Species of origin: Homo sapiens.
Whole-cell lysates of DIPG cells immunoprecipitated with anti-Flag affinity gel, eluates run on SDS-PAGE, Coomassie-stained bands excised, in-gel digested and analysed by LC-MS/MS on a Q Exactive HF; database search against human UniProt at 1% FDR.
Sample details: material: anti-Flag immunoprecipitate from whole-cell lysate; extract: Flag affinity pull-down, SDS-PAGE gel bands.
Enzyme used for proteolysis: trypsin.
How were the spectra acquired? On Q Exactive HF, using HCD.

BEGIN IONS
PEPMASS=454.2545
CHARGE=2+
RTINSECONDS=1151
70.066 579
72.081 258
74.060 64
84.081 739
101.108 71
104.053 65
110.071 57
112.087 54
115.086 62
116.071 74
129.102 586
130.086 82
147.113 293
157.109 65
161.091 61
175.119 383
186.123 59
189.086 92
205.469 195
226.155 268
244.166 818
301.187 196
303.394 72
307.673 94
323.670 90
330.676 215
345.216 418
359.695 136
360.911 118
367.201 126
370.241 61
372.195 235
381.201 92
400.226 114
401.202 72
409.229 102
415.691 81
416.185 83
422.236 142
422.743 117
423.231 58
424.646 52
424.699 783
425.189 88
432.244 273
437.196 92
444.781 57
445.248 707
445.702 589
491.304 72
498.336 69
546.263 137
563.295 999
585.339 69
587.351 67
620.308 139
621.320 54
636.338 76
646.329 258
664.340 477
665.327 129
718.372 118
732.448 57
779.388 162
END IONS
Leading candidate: RKYDTPK
Confidence: favoured
Neutral mass: 906.494 Da
Labelled peaks:
70.066  Imm-P
74.060  Imm-T
84.081  Imm-K-NH3
101.108  Imm-K
112.087  Imm-R-NH3
129.102  y1-H2O
130.086  y1-NH3
147.113  y1
226.155  y2-H2O
244.166  y2
323.670  b5-H2O++
345.216  y3
367.201  y6-H2O++
372.195  b6-H2O++
381.201  b6++
445.248  precursor-H2O++
546.263  b4-NH3
563.295  b4
646.329  b5-H2O
664.340  b5